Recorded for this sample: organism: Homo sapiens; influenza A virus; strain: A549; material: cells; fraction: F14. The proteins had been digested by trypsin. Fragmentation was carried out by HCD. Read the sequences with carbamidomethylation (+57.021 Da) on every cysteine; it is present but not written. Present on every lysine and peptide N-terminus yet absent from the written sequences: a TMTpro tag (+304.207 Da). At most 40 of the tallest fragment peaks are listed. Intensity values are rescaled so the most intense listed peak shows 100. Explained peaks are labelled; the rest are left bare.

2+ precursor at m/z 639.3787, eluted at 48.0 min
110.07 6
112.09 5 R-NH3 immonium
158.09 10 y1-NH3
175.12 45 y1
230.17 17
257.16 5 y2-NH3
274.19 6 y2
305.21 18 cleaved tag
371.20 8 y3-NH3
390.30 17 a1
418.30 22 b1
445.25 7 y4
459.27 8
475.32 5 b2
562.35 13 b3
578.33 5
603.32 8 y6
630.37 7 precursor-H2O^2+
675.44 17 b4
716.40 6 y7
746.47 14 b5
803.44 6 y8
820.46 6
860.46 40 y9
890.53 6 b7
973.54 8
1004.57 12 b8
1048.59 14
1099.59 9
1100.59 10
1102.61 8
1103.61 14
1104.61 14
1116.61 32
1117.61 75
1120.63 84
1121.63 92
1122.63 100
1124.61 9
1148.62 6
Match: IGSLASGNVR - almost certain, 99%
Elemental formula: C48[13C]7H97N15[15N]2O17; Calculated monoisotopic mass: 1276.7424 Da; Error: +0.4 ppm; Matched intensity: 35%; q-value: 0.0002; Source protein: Activity-dependent neuroprotector homeobox protein (ADNP, Q9H2P0); Location: 287-296; Neutral mass: 1276.743 Da; Order taken from the database: none